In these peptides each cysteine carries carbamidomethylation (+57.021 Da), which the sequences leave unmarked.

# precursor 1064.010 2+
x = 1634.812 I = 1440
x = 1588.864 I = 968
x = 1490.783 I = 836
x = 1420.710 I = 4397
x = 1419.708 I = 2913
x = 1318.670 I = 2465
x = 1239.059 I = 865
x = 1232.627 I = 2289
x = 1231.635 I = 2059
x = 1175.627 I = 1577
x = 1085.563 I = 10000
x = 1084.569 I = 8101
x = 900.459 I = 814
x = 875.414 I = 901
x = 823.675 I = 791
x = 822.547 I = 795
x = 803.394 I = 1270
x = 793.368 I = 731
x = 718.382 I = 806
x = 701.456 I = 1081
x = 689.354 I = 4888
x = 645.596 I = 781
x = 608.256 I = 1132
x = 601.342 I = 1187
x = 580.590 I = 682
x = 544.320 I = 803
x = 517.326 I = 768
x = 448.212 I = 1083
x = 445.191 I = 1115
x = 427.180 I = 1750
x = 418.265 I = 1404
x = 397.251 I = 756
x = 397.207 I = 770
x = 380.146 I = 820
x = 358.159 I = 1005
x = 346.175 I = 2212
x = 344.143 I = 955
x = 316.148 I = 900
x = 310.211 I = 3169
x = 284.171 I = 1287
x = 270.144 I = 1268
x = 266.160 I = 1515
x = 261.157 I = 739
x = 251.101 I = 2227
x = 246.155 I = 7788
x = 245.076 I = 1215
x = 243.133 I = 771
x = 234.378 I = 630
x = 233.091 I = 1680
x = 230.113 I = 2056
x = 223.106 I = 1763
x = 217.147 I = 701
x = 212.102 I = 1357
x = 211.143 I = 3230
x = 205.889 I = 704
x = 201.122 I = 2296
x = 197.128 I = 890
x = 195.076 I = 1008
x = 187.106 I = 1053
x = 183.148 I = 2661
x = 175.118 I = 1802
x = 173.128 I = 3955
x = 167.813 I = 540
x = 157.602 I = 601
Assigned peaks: no assignments
Assignment: no peptide assigned
Precursor neutral mass: 2126.005 Da

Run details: Organism: Flavobacterium johnsoniae UW101. Sample details: strain: UW101; material: soluble fraction; extract: SDS-PAGE gel bands, trypsin digest. The sample was digested using trypsin. The experiment used Orbitrap Fusion Lumos as its mass spectrometer.